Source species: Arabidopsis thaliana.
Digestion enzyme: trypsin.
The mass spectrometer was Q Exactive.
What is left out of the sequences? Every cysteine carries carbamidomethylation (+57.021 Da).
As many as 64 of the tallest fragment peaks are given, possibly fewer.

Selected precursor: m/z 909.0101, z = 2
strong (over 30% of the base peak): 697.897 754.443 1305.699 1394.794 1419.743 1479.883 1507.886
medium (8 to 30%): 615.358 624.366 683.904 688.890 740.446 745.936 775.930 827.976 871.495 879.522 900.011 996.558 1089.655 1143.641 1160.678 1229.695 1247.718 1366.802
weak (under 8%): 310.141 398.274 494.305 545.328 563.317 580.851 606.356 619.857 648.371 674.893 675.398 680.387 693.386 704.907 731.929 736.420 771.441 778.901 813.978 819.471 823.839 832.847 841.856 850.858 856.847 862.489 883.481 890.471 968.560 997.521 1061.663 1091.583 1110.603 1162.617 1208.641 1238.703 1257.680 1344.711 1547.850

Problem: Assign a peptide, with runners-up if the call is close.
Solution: VGLKNPNRPIASFIFSG (0.99)

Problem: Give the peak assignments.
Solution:
| m/z | ion |
|---|---|
| 310.141 | y3 +FSG |
| 1208.641 | y11 |
| 1305.699 | y12 +P |
| 1419.743 | y13 +N |
| 1547.850 | y14 +K |
| 398.274 | b4 |
| 879.522 | b8 |
| 1089.655 | b10 +PI |
| 545.328 | b10²⁺ |
| 580.851 | b11²⁺ +A |
| 1247.718 | b12 +S |
| 624.366 | b12²⁺ |
| 1394.794 | b13 +F |
| 697.897 | b13²⁺ |
| 1507.886 | b14 +I |
| 754.443 | b14²⁺ |
| 827.976 | b15²⁺ +F |
| 871.495 | b16²⁺ +S |
| 494.305 | b5-H2O |
| 862.489 | b8-NH3 |
| 615.358 | b12-H2O²⁺ |
| 688.890 | b13-H2O²⁺ |
| 745.936 | b14-NH3²⁺ |
| 819.471 | b15-NH3²⁺ |
| 1061.663 | a10 |
| 1366.802 | a13 |
| 1479.883 | a14 |
| 900.011 | prec-H2O²⁺ |

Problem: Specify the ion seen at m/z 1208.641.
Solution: m/z 1208.641 is labelled y11, which refers to the last 11 residues (NRPIASFIFSG), charge 1+.

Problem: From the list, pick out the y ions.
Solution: y3, y11, y12, y13 and y14.